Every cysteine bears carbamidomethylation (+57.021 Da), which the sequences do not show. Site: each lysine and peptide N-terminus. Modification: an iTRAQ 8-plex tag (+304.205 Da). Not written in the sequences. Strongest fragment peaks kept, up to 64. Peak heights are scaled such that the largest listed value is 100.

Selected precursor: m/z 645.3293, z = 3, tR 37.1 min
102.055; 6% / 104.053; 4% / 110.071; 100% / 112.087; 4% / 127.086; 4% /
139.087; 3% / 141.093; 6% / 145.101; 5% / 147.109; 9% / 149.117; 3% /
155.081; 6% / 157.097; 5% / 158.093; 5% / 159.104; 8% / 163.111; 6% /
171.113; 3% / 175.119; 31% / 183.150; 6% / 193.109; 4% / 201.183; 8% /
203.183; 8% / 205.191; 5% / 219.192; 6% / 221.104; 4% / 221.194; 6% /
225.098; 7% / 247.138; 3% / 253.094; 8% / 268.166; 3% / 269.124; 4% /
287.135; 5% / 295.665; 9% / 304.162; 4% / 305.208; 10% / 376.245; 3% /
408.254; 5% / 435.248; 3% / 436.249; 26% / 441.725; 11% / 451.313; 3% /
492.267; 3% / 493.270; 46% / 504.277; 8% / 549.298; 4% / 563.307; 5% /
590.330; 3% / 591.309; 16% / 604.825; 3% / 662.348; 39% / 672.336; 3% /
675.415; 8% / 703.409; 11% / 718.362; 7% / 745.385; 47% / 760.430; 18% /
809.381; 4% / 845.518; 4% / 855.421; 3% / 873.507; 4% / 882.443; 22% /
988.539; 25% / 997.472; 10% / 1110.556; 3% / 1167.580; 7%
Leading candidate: MGPLGLDHM(+15.99)ASSIER
Reliability: secure
Modified residues: oxidation on M9 | Theoretical neutral mass: 1932.9704 Da | Intensity explained: 76% | Measured neutral mass: 1932.966 Da
Matched peaks: 175.119 y1, 304.162 y2, 504.277 y4, 591.309 y5, 662.348 y6, 809.381 y7, 436.249 b1, 493.270 b2, 590.330 b3, 703.409 b4, 760.430 b5, 873.507 b6, 988.539 b7, 563.307 b8 2+, 672.336 b10 2+, 158.093 y1-NH3, 287.135 y2-NH3, 745.385 y7-CH4SO, 882.443 y8-CH4SO, 997.472 y9-CH4SO, 1110.556 y10-CH4SO, 1167.580 y11-CH4SO, 408.254 a1, 675.415 a4, 845.518 a6, 127.086 internal GP-CO, 155.081 internal GP, 171.113 internal LG, 225.098 internal DH-CO, 253.094 internal DH, 268.166 internal GPL, 102.055 imm. E, 104.053 imm. M, 110.071 imm. H, 112.087 imm. R-NH3

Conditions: The sample originates from Capra hircus. Sample details: strain: Anhui white goat; material: ovary; itraq mix: prepubertal and pubertal ovaries. Digestion enzyme: trypsin. Measured on Q Exactive HF.